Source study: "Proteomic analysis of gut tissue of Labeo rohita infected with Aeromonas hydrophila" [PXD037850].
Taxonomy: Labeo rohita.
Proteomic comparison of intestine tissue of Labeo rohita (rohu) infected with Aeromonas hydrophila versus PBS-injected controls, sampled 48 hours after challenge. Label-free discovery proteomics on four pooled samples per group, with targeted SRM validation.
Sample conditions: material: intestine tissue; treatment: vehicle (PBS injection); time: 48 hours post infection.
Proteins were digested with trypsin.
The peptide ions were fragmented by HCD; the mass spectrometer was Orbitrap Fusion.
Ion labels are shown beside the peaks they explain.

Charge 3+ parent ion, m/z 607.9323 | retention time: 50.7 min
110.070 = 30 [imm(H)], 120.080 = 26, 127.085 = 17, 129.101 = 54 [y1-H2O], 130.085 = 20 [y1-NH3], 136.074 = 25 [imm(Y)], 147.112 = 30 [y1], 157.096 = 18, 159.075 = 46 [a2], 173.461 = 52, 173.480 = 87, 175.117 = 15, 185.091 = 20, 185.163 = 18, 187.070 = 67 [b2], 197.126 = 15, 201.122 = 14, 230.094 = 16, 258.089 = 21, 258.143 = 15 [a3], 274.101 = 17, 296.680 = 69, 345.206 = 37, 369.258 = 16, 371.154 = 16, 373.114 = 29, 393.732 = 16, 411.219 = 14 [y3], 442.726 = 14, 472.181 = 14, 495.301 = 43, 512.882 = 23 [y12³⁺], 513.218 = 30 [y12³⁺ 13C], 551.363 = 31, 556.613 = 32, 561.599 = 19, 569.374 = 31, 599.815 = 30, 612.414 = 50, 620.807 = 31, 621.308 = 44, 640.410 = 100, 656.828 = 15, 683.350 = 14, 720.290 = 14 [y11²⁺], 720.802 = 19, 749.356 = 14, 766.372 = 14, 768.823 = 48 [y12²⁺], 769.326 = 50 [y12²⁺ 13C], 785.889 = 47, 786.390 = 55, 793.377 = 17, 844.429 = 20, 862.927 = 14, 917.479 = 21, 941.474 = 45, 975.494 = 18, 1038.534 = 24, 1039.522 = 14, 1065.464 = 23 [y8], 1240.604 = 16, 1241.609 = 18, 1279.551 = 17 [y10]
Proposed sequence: DAVPC[Carbamidomethyl]DVC[Carbamidomethyl]DEHLTYK
Assignment confidence: confident
Next best: none found
PTMs: carbamidomethylation on C5 and carbamidomethylation on C8; Mass error: +2.3 ppm; Share of listed intensity explained: 27%; Backbone bonds with an ion: 7 of 14; Order taken from the database: D1-A2, D6-V7, C8-L12, T13-Y14
Probably mixed in: RPGAIPPPPPPPSSGIMR/3 at m/z 608.67, with y1 175.117, b5 495.301, y8 844.429, y9 941.474, y10 1038.534